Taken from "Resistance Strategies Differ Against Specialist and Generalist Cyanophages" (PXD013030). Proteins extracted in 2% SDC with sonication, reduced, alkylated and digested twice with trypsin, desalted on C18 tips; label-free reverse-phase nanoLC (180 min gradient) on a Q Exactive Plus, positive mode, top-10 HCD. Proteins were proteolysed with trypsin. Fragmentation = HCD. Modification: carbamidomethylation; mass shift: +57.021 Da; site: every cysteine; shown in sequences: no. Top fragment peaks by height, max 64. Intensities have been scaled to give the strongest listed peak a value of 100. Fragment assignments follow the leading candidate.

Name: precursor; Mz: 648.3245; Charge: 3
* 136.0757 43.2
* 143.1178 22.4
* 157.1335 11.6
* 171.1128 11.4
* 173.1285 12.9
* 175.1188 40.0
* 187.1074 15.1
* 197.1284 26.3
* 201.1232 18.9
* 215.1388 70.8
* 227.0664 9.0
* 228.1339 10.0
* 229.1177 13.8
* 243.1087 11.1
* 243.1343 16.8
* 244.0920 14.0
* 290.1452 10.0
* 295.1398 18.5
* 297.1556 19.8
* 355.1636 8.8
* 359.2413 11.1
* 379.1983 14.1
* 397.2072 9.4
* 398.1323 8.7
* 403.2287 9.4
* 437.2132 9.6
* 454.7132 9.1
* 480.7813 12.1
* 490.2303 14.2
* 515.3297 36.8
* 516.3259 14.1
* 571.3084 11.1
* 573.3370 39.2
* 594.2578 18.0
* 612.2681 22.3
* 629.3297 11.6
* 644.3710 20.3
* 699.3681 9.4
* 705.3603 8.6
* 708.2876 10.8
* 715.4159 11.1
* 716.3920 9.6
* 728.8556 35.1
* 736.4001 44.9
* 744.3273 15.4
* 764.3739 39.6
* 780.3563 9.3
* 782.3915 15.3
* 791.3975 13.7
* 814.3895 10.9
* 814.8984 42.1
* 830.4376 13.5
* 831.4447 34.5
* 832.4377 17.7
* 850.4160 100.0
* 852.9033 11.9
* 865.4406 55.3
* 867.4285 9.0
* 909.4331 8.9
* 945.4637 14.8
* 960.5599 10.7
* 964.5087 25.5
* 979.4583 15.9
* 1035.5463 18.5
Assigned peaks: 175.1188 (y1+), 290.1452 (y2+), 403.2287 (y3+), 573.3370 (y5+), 736.4001 (y6+), 865.4406 (y7+), 964.5087 (y8+), 1035.5463 (y9+), 398.1323 (b3+), 612.2681 (b5+), 780.3563 (b7+), 979.4583 (b9+), 594.2578 (b5-H2O+), 297.1556 (internal PAQ), 136.0757 (imm. Y)
Proposed peptide: M(ox)SYLTPAQAVEYGLIDR
Assignment confidence: 99%
Competing matches: none
Modified residues: oxidation on M1 | Molecular formula: C86H135N21O28S | Matched intensity: 30% | Backbone bonds with an ion: 11 of 16 | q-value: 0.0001 | Observed mass: 1941.952 Da